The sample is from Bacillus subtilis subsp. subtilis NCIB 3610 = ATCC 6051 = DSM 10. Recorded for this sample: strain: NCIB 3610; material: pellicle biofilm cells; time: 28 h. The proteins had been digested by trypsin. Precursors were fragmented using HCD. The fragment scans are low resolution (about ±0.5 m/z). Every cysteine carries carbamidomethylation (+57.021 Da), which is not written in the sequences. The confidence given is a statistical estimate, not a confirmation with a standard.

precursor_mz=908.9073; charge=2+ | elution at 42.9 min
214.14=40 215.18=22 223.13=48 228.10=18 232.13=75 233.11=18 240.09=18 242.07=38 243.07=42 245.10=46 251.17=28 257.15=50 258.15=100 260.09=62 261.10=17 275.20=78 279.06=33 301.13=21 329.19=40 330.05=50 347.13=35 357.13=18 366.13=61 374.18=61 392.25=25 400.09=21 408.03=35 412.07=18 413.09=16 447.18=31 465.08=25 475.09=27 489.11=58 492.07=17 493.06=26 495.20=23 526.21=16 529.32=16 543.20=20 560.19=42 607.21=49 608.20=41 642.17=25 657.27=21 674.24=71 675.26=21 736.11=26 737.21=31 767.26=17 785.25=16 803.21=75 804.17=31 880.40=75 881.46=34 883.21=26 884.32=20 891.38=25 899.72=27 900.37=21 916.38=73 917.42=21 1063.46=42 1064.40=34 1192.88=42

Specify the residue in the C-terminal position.
It is lysine (K).

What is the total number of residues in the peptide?
Its length is 15 residues.

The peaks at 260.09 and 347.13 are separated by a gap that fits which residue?
Observed 87.04, residue mass 87.03, matched to serine (S).

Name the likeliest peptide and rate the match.
QMSYDEFLENADVQK - almost certain, 99%

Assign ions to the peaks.
232.13  a2
242.07  b2-H2O
243.07  b2-NH3
257.15  y2-H2O
260.09  b2
275.20  y2
330.05  b3-NH3
347.13  b3
357.13  y3-NH3
374.18  y3
489.11  y4
492.07  b4-H2O
493.06  b4-NH3
543.20  y5-NH3
560.19  y5
607.21  b5-H2O
657.27  y6-NH3
674.24  y6
675.26  y6+i
736.11  b6-H2O or y12²⁺
737.21  b6-NH3
785.25  y7-H2O
803.21  y7
804.17  y7+i
883.21  b7-H2O
899.72  p-H2O²⁺
916.38  y8
917.42  y8+i
1063.46  y9
1064.40  y9+i

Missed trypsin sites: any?
There are none.

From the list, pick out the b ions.
b2 and b3.

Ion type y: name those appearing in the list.
y2, y3, y4, y5, y6, y7, y8 and y9.

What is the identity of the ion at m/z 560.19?
The ion y5 gives the peak at m/z 560.19; it corresponds to the last 5 residues (ADVQK), charge 1+.